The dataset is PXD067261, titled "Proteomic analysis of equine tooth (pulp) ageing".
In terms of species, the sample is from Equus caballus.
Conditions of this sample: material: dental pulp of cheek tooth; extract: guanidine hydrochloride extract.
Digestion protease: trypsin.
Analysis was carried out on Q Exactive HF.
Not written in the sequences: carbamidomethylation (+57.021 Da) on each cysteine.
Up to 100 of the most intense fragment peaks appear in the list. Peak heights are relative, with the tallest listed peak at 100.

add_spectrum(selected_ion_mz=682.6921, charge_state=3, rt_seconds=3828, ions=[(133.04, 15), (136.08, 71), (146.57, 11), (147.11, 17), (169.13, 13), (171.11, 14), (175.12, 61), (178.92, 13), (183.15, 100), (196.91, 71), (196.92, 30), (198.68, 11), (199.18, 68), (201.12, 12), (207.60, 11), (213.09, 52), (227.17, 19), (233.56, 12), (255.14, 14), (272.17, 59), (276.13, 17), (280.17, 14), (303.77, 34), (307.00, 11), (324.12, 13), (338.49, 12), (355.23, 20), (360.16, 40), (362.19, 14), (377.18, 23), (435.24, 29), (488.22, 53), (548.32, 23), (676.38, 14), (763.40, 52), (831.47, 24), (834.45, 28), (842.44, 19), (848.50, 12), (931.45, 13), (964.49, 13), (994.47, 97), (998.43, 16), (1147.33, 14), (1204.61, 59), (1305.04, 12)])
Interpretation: LLQPDFQPICASQLYPR, 90%
PTMs: only the fixed ones; Chemical formula: C93H144N24O26S; Calculated mass: 2045.0404 Da; Error: +6.9 ppm; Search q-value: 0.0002; From protein: Dynactin subunit 4 (DCTN4, A0A3Q2I1R5); Neutral mass: 2045.054 Da; Order taken from the database: P4-Q7, P8-I9
Identified fragments: {"C(cam) immonium": 133.04, "Y immonium": 136.08, "y1": 175.12, "a2": 199.18, "PD internal": 213.09, "b2": 227.17, "y2-NH3": 255.14, "y2": 272.17, "FQ internal": 276.13, "b3": 355.23, "PDF internal": 360.16, "y3": 435.24, "QPDF internal": 488.22, "y4": 548.32, "y5": 676.38, "y6": 763.40, "y7": 834.45, "b7": 842.44, "y8": 994.47, "y10": 1204.61}